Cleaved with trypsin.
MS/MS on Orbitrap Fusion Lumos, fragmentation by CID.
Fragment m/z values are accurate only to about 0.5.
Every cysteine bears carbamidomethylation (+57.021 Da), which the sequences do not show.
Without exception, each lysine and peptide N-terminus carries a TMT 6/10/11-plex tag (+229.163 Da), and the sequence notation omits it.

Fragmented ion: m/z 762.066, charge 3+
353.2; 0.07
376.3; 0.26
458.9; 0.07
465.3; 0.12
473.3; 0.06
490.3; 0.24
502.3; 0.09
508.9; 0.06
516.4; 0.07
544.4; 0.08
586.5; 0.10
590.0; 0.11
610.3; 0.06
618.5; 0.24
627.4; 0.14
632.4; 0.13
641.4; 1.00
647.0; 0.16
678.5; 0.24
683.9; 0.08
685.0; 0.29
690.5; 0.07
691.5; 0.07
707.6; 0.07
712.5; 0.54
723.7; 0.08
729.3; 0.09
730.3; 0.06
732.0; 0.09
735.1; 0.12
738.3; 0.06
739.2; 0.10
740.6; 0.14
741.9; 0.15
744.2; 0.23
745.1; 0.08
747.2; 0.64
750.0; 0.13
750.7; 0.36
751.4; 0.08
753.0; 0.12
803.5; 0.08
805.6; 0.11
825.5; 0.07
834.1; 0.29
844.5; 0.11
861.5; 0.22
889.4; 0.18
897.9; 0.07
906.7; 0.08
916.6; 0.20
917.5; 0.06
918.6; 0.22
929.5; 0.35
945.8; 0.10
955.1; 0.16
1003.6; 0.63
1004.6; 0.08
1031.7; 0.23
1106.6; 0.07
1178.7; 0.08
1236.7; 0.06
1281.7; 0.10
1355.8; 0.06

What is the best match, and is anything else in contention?
QSVFNIIM(+15.99)NMNEQNK, probability 99%

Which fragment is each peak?
y1 = 376.3 | y2-NH3 = 473.3 | y2 = 490.3 | b3 = 544.4 | b8^2+ = 590.0 | y3 = 618.5 | y8^2+ = 627.4 | b9^2+ = 647.0 | y9^2+ = 683.9 | b10^2+ = 712.5 | y10^2+ = 740.6 | b5 = 805.6 | b12^2+ = 834.1 | y5-NH3 = 844.5 | y5 = 861.5 | b13^2+ = 897.9 | b6 = 918.6 | b14^2+ or y14-H2O^2+ = 955.1 | b7 = 1031.7 | y7 = 1106.6 | b8 = 1178.7

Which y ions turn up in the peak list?
y1, y2, y3, y5, y7, y8, y9 and y10.